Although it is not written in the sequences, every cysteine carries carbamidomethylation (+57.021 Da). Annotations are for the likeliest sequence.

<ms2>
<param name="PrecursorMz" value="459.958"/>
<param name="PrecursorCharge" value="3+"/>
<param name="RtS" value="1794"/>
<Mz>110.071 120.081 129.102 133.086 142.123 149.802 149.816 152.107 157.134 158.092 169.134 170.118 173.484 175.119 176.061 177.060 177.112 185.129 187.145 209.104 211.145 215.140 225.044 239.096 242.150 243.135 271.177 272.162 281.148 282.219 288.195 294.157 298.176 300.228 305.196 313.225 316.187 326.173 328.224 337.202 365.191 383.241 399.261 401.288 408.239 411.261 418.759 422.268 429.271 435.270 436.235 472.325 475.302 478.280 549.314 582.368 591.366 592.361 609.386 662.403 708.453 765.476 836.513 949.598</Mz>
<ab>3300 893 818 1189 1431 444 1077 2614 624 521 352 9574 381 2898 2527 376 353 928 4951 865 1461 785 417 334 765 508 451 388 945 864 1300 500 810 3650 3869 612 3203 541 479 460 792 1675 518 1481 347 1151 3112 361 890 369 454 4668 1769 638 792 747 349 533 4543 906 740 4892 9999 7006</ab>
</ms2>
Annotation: 175.119 y1 +R, 401.288 y3 +LL, 472.325 y4 +A, 609.386 y5 +H, 305.196 y5²⁺, 708.453 y6 +V, 765.476 y7 +G, 383.241 y7²⁺, 836.513 y8 +A, 418.759 y8²⁺, 949.598 y9 +L, 475.302 y9²⁺, 582.368 y10²⁺ +K(hib), 215.140 b2 +IT, 429.271 b3 +K(hib), 158.092 y1-NH3, 271.177 y2-NH3, 592.361 y5-NH3, 411.261 b3-H2O, 187.145 a2, 157.134 LA-CO internal, 185.129 LA internal, 209.104 HA internal, 242.150 LAG internal, 294.157 GVH internal, 298.176 TK(hib)-H2O internal, 300.228 K(hib)L-CO internal, 316.187 TK(hib) internal, 328.224 K(hib)L internal, 365.191 AGVH internal, 399.261 K(hib)LA internal, 435.270 HALL internal, 110.071 imm(H)
Shortlist: {"ITK(hib)LAGVHALLR": "90%"}
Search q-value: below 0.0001
Protein match: Vacuolar protein sorting-associated protein 51 homolog (Vps51, Q3UVL4)
Measured neutral mass: 1376.852 Da
Order not fixed by the main ion series: I1-T2

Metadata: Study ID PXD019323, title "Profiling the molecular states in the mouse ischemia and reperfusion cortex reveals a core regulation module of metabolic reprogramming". Biological source: Mus musculus. Brain tissue lysed in 8 M urea, reduced, alkylated, trypsin digested; lactylpeptides enriched with pan anti-lactyllysine antibody beads; nanoLC (EASY-nLC 1000, 15 cm C18) on Q Exactive Plus, DDA top 12. The protease here was trypsin. Fragmentation was carried out by HCD, with Q Exactive Plus as the instrument.